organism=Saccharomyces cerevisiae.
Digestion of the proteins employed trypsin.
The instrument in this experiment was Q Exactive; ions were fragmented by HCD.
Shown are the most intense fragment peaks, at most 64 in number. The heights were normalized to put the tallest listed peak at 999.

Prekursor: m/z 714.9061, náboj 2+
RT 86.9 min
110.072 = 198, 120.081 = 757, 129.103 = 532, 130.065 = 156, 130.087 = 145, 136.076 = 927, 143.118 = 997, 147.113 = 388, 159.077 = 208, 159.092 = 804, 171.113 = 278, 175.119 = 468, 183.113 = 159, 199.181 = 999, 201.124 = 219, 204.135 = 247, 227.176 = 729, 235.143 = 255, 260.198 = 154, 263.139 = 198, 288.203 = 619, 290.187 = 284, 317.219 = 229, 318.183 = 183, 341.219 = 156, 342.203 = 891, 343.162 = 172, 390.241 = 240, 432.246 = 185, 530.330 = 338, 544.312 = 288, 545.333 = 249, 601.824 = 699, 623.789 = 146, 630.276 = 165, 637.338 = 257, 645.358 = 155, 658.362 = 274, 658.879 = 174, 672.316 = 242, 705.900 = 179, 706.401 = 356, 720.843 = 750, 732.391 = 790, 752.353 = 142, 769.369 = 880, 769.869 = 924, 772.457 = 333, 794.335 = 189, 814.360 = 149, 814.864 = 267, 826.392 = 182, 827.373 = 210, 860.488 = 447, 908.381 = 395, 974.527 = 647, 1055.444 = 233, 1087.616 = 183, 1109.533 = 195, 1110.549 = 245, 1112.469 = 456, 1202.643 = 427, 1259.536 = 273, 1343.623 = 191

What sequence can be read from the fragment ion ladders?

Since the precursor at m/z 714.9061 has charge 2+, its neutral mass is 1427.798 Da.

y ladder (C-terminus first), start = water + proton (19.018):
y1 175.119: +156.101 = R
y2 288.203: +113.084 = L/I
y4 530.330: +242.127 = a gap that may be E + L/I, or K + N (this step gives no order)
y5 645.358: +115.028 = D
y6 732.391: +87.033 = S
y7 860.488: +128.097 = K
y8 974.527: +114.039 = N
y9 1087.616: +113.089 = L/I
y10 1202.643: +115.027 = D
MH+ - last y ion: 226.16 = possibly L/I + L/I

b ladder from the N-terminus, baseline proton = 1.007:
b2 227.176: +226.169 = possibly L/I + L/I
b3 342.203: +115.027 = D

These steps get as far as <gap 226.169>DLNKSD<gap 242.127>LR, leaving the gaps open. L = Leu or Ile.

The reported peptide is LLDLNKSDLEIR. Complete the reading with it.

Gap 226.169 -> LL (226.168)
Gap 242.127 -> LE (242.127)
Total: 1427.798 Da calculated, 1427.798 Da from the precursor.

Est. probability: 99%
Labelled peaks: 175.119 (y1); 288.203 (y2); 530.330 (y4); 645.358 (y5); 732.391 (y6); 860.488 (y7); 974.527 (y8); 1087.616 (y9); 544.312 (y9(2+)); 1202.643 (y10); 601.824 (y10(2+)); 658.362 (y11(2+)); 227.176 (b2); 342.203 (b3); 199.181 (a2); 705.900 (p-H2O(2+)); 706.401 (p-NH3(2+)); 343.162 (int DLN)